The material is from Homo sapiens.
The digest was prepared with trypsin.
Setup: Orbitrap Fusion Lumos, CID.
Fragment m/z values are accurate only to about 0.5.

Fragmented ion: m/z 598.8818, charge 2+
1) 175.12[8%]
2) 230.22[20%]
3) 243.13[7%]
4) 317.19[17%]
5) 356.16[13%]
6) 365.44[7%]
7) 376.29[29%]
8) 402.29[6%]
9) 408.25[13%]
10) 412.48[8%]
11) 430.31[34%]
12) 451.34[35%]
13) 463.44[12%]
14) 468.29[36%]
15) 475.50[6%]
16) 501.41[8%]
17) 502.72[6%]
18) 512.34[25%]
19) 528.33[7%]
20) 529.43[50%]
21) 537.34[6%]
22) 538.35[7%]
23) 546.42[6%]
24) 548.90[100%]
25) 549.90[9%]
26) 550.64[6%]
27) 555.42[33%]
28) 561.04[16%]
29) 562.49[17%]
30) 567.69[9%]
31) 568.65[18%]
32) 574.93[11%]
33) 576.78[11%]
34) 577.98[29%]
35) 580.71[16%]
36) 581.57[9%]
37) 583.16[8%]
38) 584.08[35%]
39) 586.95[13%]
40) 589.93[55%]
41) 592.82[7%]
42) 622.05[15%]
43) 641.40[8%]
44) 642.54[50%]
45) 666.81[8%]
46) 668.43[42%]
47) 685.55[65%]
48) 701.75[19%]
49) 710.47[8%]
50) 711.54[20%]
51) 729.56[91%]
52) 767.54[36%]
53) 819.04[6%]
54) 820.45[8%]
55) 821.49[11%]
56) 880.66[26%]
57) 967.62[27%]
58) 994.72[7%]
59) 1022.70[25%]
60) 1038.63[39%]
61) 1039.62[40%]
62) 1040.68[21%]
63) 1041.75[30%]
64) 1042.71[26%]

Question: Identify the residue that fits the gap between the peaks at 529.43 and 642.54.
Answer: Between the peaks lies a gap of 113.11, matching leucine or isoleucine (L/I), for which the residue mass is 113.08.

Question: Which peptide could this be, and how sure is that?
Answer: (+229.16)-SLVISPPVR (very high)

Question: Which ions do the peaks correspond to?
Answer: 175.12 y1 | 317.19 b1 | 402.29 a2 | 412.48 b2-H2O | 430.31 b2 | 468.29 y4 | 501.41 a3 | 529.43 b3 | 537.34 y5-H2O | 538.35 y5-NH3 | 555.42 y5 | 589.93 parent-H2O(2+) | 642.54 b4 | 668.43 y6 | 711.54 b5-H2O | 729.56 b5 | 767.54 y7 | 880.66 y8 | 994.72 a8 | 1022.70 b8

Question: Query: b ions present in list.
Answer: b1, b2, b3, b4, b5 and b8.